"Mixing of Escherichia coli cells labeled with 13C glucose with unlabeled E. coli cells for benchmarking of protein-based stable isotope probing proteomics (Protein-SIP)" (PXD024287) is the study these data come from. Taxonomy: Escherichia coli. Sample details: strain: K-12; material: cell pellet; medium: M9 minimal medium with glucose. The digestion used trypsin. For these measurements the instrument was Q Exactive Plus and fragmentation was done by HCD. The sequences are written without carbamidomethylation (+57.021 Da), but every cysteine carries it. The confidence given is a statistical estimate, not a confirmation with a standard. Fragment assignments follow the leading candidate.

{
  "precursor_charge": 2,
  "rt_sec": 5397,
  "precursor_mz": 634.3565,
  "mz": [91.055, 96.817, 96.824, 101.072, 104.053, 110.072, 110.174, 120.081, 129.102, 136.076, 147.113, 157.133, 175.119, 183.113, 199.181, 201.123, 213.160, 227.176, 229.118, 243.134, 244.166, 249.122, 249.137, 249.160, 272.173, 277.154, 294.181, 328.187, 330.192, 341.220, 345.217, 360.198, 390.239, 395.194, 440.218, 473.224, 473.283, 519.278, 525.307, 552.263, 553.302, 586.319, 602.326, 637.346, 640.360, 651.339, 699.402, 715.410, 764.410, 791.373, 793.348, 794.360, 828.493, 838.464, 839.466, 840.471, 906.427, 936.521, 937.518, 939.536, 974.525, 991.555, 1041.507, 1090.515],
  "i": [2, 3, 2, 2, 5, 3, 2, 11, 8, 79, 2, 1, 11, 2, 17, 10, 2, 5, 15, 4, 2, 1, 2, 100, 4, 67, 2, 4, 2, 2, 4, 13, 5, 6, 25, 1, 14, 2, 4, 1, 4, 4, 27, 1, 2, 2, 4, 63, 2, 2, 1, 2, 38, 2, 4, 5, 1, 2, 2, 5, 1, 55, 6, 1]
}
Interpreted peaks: 175.119: y(1) +R, 360.198: y(3) +GQ, 473.283: y(4) +L, 602.326: y(5) +E, 715.410: y(6) +I, 828.493: y(7) +I, 991.555: y(8) +Y, 277.154: b(2) +YL, 440.218: b(3) +Y, 553.302: b(4) +I, 974.525: y(8)-NH3, 249.160: a(2), 525.307: a(4), 199.181: internal II-CO, 227.176: internal II, 243.134: internal IE, 390.239: internal LYI, 519.278: internal YIIE, 101.072: immonium Q, 136.076: immonium Y
Top hit: YLYIIELGQR
Confidence in the match: 99%
Alternatives: none
Mods: none
Molecular formula: C60H94N14O16
Bonds covered: 7 of 9
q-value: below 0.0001
From protein: Cysteine desulfuration protein SufE (sufE, Q7ADI5)
Location: 24-33
Protein's organism: Escherichia coli
Neutral mass: 1266.698 Da
Apparently also in the isolation window: DYLRQDIGEILIDNPK (3+), giving 147.113: y(1), 244.166: y(2), 586.319: y(5), 699.402: y(6), 791.373: b(6), 1090.515: b(9)